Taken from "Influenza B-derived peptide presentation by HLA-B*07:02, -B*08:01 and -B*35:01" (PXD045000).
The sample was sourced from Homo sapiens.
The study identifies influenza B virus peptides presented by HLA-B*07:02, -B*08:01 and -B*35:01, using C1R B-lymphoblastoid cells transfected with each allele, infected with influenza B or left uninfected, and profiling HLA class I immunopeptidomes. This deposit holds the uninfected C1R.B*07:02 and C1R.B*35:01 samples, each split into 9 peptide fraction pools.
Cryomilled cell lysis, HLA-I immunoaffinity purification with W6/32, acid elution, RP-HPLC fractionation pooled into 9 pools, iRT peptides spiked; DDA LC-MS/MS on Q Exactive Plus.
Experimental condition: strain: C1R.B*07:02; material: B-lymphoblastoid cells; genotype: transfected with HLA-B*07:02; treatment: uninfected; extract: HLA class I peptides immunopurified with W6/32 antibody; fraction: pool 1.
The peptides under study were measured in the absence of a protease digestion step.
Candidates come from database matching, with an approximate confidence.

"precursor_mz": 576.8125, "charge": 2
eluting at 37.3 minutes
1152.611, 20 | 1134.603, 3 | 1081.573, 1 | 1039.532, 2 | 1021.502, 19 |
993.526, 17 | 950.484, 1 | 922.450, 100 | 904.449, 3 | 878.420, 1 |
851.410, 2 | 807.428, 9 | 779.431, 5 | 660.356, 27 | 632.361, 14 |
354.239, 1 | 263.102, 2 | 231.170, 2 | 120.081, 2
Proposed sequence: APRTPHFDVI (almost certain, 99%)
Modified residues: none | Formula: C53H81N15O14 | Mass error: +1.5 ppm | Matched intensity: 95% | Bonds covered: 5 of 9 | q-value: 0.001 | Taxon: Homo sapiens | Neutral mass: 1151.610 Da | Residues whose order the peaks leave open: P2-H6
Peak annotations:
mz,ion
120.08,Imm-F
231.17,y2
263.10,internal FD
632.36,a6
660.36,b6
779.43,a7
807.43,b7
904.45,b8-H2O
922.45,b8
993.53,a9
1021.50,b9
1081.57,y9
1152.61,precursor